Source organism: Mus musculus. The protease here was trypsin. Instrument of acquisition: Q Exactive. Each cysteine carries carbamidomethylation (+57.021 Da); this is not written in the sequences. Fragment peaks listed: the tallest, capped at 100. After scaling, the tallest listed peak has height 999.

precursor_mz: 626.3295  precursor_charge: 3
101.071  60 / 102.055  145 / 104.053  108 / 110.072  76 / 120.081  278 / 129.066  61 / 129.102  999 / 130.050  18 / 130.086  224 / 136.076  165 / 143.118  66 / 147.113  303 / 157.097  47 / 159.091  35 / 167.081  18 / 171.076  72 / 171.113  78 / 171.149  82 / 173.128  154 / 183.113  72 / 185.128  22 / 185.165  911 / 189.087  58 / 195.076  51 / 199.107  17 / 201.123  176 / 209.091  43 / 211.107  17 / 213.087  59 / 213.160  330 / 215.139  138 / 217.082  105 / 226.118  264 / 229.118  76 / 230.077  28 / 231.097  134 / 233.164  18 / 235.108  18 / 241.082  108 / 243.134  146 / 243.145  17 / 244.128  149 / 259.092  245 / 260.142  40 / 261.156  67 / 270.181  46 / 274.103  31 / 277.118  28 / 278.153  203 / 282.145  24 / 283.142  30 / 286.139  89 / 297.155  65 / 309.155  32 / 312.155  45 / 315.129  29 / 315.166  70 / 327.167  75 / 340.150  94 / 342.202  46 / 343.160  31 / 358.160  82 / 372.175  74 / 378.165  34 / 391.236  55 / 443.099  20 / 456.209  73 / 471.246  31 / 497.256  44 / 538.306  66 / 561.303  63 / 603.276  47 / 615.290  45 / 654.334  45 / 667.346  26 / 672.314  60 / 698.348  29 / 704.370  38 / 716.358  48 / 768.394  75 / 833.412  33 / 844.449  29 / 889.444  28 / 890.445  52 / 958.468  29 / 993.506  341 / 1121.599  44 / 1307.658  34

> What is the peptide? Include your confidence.
1. VLEEVADKPQTEFLMK 0.99

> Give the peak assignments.
immonium Q (101.071), immonium E (102.055), immonium M (104.053), immonium F (120.081), y1-H2O (129.102), y1-NH3 (130.086), y1 (147.113), a2 (185.165), b2 (213.160), y2-H2O (260.142), y2 (278.153), VAD internal (286.139), PQT-H2O internal (309.155), ADK internal (315.166), PQT internal (327.167), EEV-H2O internal (340.150), b3 (342.202), EEV internal (358.160), LEE internal (372.175), TEF internal (378.165), y3 (391.236), PQTE internal (456.209), b4 (471.246), y8++ (497.256), y4 (538.306), y9++ (561.303), PQTEF internal (603.276), y11++ (654.334), y5 (667.346), PQTEFL internal (716.358), y6 (768.394), y8 (993.506), y9 (1121.599), y11 (1307.658)

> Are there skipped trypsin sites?
None present.

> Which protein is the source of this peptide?
Tripartite motif-containing protein 72 (Trim72, Q1XH17), residues 225 to 240.

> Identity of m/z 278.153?
m/z 278.153 corresponds to y2, i.e. the last 2 residues (MK), charge 1+.